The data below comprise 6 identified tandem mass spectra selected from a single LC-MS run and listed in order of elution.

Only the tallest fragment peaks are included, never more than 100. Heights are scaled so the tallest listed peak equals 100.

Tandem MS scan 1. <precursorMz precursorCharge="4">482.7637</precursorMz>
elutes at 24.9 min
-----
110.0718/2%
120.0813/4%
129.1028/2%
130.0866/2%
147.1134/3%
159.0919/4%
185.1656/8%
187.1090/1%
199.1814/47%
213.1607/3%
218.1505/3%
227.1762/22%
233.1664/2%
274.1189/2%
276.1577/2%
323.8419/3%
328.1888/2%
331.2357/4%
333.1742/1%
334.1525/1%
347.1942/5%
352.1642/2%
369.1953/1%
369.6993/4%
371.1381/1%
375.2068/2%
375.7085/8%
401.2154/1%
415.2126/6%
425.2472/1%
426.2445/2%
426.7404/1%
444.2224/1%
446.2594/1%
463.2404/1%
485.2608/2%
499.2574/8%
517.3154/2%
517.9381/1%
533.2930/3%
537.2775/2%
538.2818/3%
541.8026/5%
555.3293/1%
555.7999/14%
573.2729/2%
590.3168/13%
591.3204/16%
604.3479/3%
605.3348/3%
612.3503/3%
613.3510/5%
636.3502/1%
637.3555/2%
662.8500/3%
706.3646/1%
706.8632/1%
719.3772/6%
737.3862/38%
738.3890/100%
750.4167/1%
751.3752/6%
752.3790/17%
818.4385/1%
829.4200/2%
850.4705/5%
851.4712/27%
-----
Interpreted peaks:
m/z 147.1134: y1
m/z 218.1505: y2
m/z 331.2357: y3
m/z 517.3154: y4
m/z 604.3479: y5
m/z 719.3772: y6
m/z 818.4385: y7
m/z 591.3204: y15³⁺
m/z 829.4200: b6
m/z 415.2126: b6²⁺
m/z 499.2574: b8²⁺
m/z 333.1742: b8³⁺
m/z 555.7999: b9²⁺
m/z 605.3348: b10²⁺
m/z 662.8500: b11²⁺
m/z 706.3646: b12²⁺
m/z 129.1028: y1-H2O
m/z 130.0866: y1-NH3
m/z 401.2154: y7-NH3²⁺
m/z 541.8026: y10-NH3²⁺
m/z 328.1888: int(LVD)
m/z 110.0718: H immonium
m/z 120.0813: F immonium
m/z 159.0919: W immonium
m/z 706.8632: b12²⁺ M+1
First choice: RFMKEHPALVDSWLAK
Est. probability: 0.99
Lower-ranked matches: none in contention
Another precursor seems to contribute: ILFGSVAEK, charge 2, m/z 482.28; its peaks: b2 227.1762, y2 276.1577, y3 347.1942, y4 446.2594, y5 533.2930, y6 590.3168, y7 737.3862, y8 850.4705

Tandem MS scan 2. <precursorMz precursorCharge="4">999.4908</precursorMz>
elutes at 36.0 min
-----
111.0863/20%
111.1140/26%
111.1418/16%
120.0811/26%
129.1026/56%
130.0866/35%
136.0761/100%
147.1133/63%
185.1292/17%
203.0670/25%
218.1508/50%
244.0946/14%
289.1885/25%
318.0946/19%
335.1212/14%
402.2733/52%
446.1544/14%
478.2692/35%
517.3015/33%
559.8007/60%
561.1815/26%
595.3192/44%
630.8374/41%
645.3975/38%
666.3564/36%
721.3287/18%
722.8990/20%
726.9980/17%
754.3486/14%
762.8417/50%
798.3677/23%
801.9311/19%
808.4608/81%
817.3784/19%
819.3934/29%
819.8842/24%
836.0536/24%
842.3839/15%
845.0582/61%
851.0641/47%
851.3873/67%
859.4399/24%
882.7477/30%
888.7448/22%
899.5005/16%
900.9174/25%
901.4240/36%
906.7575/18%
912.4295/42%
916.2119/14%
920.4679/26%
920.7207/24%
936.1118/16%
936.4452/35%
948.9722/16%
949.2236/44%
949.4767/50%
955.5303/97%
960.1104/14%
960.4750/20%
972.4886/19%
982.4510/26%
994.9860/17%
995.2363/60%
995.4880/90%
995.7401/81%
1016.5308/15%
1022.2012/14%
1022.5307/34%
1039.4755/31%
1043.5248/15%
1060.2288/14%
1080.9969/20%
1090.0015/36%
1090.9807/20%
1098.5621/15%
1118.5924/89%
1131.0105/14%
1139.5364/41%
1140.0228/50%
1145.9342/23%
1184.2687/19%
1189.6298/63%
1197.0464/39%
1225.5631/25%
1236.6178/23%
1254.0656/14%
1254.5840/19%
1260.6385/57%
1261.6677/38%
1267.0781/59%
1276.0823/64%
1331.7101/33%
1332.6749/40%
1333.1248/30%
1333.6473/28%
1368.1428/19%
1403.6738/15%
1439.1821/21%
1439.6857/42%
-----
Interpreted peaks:
m/z 147.1133: y1
m/z 218.1508: y2
m/z 289.1885: y3
m/z 402.2733: y4
m/z 517.3015: y5
m/z 645.3975: y6
m/z 808.4608: y7
m/z 955.5303: y8
m/z 478.2692: y8²⁺
m/z 1118.5924: y9
m/z 559.8007: y9²⁺
m/z 1189.6298: y10
m/z 595.3192: y10²⁺
m/z 630.8374: y11²⁺
m/z 1331.7101: y12
m/z 666.3564: y12²⁺
m/z 722.8990: y13²⁺
m/z 801.9311: y15²⁺
m/z 859.4399: y16²⁺
m/z 1016.5308: y19²⁺
m/z 1022.2012: y27³⁺
m/z 948.9722: y34⁴⁺
m/z 203.0670: b2
m/z 318.0946: b3
m/z 446.1544: b4
m/z 561.1815: b5
m/z 762.8417: b14²⁺
m/z 819.3934: b15²⁺
m/z 900.9174: b16²⁺
m/z 982.4510: b17²⁺
m/z 1039.4755: b18²⁺
m/z 1090.0015: b19²⁺
m/z 726.9980: b19³⁺
m/z 1139.5364: b20²⁺
m/z 1197.0464: b21²⁺
m/z 798.3677: b21³⁺
m/z 1225.5631: b22²⁺
m/z 817.3784: b22³⁺
m/z 1276.0823: b23²⁺
m/z 851.0641: b23³⁺
m/z 888.7448: b24³⁺
m/z 1368.1428: b25²⁺
m/z 912.4295: b25³⁺
m/z 1403.6738: b26²⁺
m/z 936.1118: b26³⁺
m/z 1439.1821: b27²⁺
m/z 129.1026: y1-H2O
m/z 130.0866: y1-NH3
m/z 1254.5840: b12-H2O
m/z 1080.9969: b19-H2O²⁺
m/z 1131.0105: b20-NH3²⁺
m/z 1267.0781: b23-H2O²⁺
m/z 994.9860: precursor-H2O⁴⁺
m/z 995.2363: precursor-NH3⁴⁺
m/z 185.1292: int(AI)
m/z 244.0946: int(DQ)
m/z 120.0811: F immonium
m/z 136.0761: Y immonium
m/z 901.4240: b16²⁺ M+1
m/z 936.4452: b26³⁺ M+1
m/z 949.2236: y34⁴⁺ M+1
m/z 949.4767: y34⁴⁺ M+2
m/z 995.4880: precursor-NH3⁴⁺ M+1
m/z 995.7401: precursor-NH3⁴⁺ M+2
m/z 1022.5307: y27³⁺ M+1
m/z 1439.6857: b27²⁺ M+1
First choice: SDDQDEGAIGKRHDIYYNTVDGTLAAAYFYKDLAAK
Est. probability: 0.99
Lower-ranked matches: none in contention

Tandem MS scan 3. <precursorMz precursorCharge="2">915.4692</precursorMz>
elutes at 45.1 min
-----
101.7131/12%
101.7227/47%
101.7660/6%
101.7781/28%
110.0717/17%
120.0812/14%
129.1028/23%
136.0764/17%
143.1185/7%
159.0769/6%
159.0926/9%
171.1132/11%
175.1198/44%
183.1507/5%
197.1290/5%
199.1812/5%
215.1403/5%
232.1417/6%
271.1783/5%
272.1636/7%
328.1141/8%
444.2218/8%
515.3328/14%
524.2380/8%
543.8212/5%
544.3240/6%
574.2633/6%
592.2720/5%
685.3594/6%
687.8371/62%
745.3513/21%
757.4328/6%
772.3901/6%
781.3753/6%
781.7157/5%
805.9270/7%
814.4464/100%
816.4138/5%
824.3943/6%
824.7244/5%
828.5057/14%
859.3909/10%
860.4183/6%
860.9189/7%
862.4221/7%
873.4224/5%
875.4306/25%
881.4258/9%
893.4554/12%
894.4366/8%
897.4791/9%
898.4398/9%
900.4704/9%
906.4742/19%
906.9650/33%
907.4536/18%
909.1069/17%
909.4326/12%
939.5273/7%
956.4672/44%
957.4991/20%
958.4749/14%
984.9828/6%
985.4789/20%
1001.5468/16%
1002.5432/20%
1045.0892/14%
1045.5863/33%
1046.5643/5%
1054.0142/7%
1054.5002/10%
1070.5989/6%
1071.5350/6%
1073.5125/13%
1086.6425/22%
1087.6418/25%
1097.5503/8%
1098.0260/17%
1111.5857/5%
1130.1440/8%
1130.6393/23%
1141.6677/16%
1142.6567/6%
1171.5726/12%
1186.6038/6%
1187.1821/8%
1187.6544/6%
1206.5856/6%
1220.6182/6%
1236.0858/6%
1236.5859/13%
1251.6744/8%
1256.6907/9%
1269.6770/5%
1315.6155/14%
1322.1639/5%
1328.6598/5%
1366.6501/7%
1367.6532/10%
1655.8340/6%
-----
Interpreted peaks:
m/z 175.1198: y1
m/z 515.3328: y4
m/z 828.5057: y7
m/z 1141.6677: y10
m/z 1256.6907: y11
m/z 757.4328: y13²⁺
m/z 814.4464: y14²⁺
m/z 574.2633: b5
m/z 873.4224: b8
m/z 1315.6155: b12
m/z 1655.8340: b15
m/z 271.1783: y2-NH3
m/z 939.5273: y8-H2O
m/z 805.9270: y14-NH3²⁺
m/z 906.4742: precursor-H2O²⁺
m/z 906.9650: precursor-NH3²⁺
m/z 444.2218: int(TRDA)
First choice: SDNTRDAIEAIENLIR
Est. probability: 0.90
Lower-ranked matches: none in contention

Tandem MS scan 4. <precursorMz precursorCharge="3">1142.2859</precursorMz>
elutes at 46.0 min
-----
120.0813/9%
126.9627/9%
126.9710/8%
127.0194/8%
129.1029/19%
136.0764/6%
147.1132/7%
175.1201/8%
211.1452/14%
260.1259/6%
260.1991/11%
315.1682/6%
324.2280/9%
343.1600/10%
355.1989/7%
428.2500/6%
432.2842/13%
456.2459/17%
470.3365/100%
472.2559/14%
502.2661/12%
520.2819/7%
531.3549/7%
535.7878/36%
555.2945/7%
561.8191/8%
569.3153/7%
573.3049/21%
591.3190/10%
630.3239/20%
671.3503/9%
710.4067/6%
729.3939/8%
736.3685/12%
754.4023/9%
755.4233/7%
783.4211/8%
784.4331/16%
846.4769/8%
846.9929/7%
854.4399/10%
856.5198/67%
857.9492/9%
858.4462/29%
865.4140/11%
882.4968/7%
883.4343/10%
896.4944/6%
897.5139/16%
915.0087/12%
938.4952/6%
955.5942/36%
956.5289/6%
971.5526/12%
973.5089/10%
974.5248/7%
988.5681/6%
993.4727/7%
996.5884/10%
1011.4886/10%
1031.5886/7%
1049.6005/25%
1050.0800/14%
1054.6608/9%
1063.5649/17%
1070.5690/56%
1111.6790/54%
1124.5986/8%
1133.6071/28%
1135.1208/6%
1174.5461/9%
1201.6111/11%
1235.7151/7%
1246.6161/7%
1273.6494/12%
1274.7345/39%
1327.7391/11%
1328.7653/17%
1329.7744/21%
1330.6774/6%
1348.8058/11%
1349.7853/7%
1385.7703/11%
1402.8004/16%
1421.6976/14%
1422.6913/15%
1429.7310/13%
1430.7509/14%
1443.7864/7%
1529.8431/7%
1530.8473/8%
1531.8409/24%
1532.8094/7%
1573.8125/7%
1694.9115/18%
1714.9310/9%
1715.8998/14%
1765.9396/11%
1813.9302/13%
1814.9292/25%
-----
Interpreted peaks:
m/z 175.1201: y1
m/z 472.2559: y4
m/z 573.3049: y5
m/z 630.3239: y6
m/z 729.3939: y7
m/z 973.5089: y9
m/z 1070.5690: y10
m/z 535.7878: y10²⁺
m/z 1201.6111: y11
m/z 1421.6976: y13
m/z 561.8191: b11²⁺
m/z 1235.7151: b12
m/z 1348.8058: b13
m/z 846.4769: b17²⁺
m/z 555.2945: y5-H2O
m/z 858.4462: y8-H2O
m/z 355.1989: int(VGTP)
m/z 502.2661: int(PFVGT)
m/z 120.0813: F immonium
m/z 136.0764: Y immonium
m/z 1422.6913: y13 M+1
First choice: IANRPLTGVEALITGQGALQGYMPPFVGTPAER
Est. probability: 0.90
Lower-ranked matches: none in contention
Another precursor seems to contribute: TGTLFAYEQYGVVPDIVTLAK, charge 2, m/z 1143.12; its peaks: y1 147.1132, b3 260.1259, y4 432.2842, b5 520.2819, y5 531.3549, b6 591.3190, y8 856.5198, y9 955.5942, b9 1011.4886, y10 1054.6608, y11 1111.6790, b10 1174.5461, y12 1274.7345, y13 1402.8004, y14 1531.8409, y15 1694.9115, y16 1765.9396

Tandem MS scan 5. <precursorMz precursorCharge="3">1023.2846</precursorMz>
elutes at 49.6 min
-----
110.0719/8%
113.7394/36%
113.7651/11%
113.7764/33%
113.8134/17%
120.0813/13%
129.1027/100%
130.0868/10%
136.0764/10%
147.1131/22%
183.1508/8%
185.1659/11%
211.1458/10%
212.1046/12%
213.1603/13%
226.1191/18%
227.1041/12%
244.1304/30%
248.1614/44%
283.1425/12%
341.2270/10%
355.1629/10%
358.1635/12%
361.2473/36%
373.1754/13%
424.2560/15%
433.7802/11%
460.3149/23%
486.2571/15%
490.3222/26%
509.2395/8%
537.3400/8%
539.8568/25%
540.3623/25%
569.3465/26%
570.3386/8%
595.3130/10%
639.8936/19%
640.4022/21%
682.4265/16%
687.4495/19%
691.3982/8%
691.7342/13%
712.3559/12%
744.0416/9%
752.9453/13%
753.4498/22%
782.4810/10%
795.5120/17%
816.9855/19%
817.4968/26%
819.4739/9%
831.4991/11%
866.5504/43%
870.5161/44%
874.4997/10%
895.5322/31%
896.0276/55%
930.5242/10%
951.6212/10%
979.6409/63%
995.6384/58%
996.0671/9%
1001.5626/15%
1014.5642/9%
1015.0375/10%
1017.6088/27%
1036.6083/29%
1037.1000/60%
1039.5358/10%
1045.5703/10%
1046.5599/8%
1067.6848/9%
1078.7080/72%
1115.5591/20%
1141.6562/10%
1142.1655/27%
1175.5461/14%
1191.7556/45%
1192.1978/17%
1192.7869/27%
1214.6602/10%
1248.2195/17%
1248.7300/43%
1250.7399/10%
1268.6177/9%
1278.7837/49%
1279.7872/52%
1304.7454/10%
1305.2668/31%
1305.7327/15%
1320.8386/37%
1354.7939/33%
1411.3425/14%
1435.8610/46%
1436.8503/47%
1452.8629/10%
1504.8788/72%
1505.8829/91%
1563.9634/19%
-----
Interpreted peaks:
m/z 147.1131: y1
m/z 248.1614: y2
m/z 361.2473: y3
m/z 460.3149: y4
m/z 687.4495: y6
m/z 1067.6848: y10
m/z 1278.7837: y12
m/z 639.8936: y12²⁺
m/z 1504.8788: y14
m/z 752.9453: y14²⁺
m/z 816.9855: y15²⁺
m/z 874.4997: y16²⁺
m/z 341.2270: b3
m/z 569.3465: b5
m/z 682.4265: b6
m/z 795.5120: b7
m/z 866.5504: b8
m/z 433.7802: b8²⁺
m/z 979.6409: b9
m/z 490.3222: b9²⁺
m/z 1078.7080: b10
m/z 539.8568: b10²⁺
m/z 1320.8386: b12
m/z 1435.8610: b13
m/z 1563.9634: b14
m/z 782.4810: b14²⁺
m/z 895.5322: b16²⁺
m/z 1036.6083: b19²⁺
m/z 1141.6562: b21²⁺
m/z 1248.2195: b23²⁺
m/z 1304.7454: b24²⁺
m/z 129.1027: y1-H2O
m/z 130.0868: y1-NH3
m/z 930.5242: y17-NH3²⁺
m/z 1452.8629: b27-NH3²⁺
m/z 1017.6088: precursor-NH3³⁺
m/z 283.1425: int(PNA)
m/z 355.1629: int(EDK-H2O)
m/z 358.1635: int(LED)
m/z 373.1754: int(EDK)
m/z 424.2560: int(PLVN)
m/z 486.2571: int(LEDK)
m/z 509.2395: int(PEPNA)
m/z 537.3400: int(PLVNI)
m/z 540.3623: b10²⁺ M+1
m/z 753.4498: y14²⁺ M+1
m/z 896.0276: b16²⁺ M+1
m/z 1142.1655: b21²⁺ M+1
m/z 1248.7300: b23²⁺ M+1
m/z 1279.7872: y12 M+1
m/z 1505.8829: y14 M+1
First choice: LARLDILALVLEDKPEPNAPLVNIVLTK
Est. probability: 0.99
Lower-ranked matches: none in contention

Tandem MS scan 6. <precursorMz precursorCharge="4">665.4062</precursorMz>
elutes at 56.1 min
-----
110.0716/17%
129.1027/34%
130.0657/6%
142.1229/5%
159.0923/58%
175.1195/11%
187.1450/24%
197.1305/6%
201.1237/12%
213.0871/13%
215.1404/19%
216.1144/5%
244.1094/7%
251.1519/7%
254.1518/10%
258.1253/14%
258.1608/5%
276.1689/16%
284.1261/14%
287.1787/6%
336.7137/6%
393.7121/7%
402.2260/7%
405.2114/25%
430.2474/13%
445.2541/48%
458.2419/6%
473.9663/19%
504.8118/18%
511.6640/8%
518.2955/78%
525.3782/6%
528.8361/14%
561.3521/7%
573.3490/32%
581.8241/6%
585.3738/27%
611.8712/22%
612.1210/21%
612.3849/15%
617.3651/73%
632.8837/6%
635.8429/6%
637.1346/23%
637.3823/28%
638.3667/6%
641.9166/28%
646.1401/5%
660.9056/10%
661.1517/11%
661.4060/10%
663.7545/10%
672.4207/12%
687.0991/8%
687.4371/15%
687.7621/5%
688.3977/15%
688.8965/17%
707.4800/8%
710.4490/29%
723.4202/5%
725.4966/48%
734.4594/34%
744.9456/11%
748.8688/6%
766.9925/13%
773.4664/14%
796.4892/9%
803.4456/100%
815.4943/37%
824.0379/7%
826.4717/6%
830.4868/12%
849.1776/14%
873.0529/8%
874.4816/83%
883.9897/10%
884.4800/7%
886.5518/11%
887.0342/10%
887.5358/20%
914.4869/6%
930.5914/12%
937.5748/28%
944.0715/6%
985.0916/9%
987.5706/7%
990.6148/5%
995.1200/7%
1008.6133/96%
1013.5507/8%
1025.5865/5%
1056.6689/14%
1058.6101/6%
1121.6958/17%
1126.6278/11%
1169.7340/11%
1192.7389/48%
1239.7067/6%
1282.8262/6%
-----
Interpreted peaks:
m/z 175.1195: y1
m/z 445.2541: y5
m/z 573.3490: y6
m/z 287.1787: y6²⁺
m/z 672.4207: y7
m/z 336.7137: y7²⁺
m/z 773.4664: y8
m/z 886.5518: y9
m/z 1056.6689: y11
m/z 528.8361: y11²⁺
m/z 1169.7340: y12
m/z 585.3738: y12²⁺
m/z 1282.8262: y13
m/z 641.9166: y13²⁺
m/z 710.4490: y14²⁺
m/z 473.9663: y14³⁺
m/z 766.9925: y15²⁺
m/z 511.6640: y15³⁺
m/z 873.0529: y17²⁺
m/z 930.5914: y18²⁺
m/z 687.0991: y20³⁺
m/z 734.4594: y22³⁺
m/z 796.4892: y23³⁺
m/z 815.4943: y24³⁺
m/z 611.8712: y24⁴⁺
m/z 849.1776: y25³⁺
m/z 637.1346: y25⁴⁺
m/z 215.1404: b2
m/z 458.2419: b4
m/z 914.4869: b9
m/z 1013.5507: b10
m/z 1126.6278: b11
m/z 1239.7067: b12
m/z 688.8965: b13²⁺
m/z 830.4868: b16²⁺
m/z 887.0342: b17²⁺
m/z 197.1305: b2-H2O
m/z 254.1518: b3-H2O
m/z 985.0916: b19-H2O²⁺
m/z 187.1450: a2
m/z 430.2474: a4
m/z 660.9056: precursor-H2O⁴⁺
m/z 661.1517: precursor-NH3⁴⁺
m/z 110.0716: H immonium
m/z 159.0923: W immonium
m/z 612.1210: y24⁴⁺ M+1
m/z 637.3823: y25⁴⁺ M+1
m/z 661.4060: precursor-NH3⁴⁺ M+1
m/z 687.4371: y20³⁺ M+1
m/z 887.5358: b17²⁺ M+1
First choice: LTGWAAAKDVILHLLGLLTVKGGVGR
Est. probability: 0.99
Lower-ranked matches: none in contention
Another precursor seems to contribute: KGLLLSIPDAIAWVLETR, charge 3, m/z 665.73; its peaks: y2 276.1689, y3 405.2114, y4 518.2955, b5 525.3782, y5 617.3651, b7 725.4966, y6 803.4456, y7 874.4816, b9 937.5748, y8 987.5706, b10 1008.6133, y9 1058.6101, b11 1121.6958, b12 1192.7389

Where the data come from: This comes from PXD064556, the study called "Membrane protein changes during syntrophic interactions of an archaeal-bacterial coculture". The study's record names Nitratidesulfovibrio vulgaris str. Hildenborough and Methanococcus maripaludis S2. Recorded for this sample: material: whole cells; medium: CCMA medium, anaerobic, 37 °C; time: stationary phase. Protein digestion was performed with trypsin. The mass spectrometer used was Orbitrap Exploris 480, with HCD as the fragmentation method.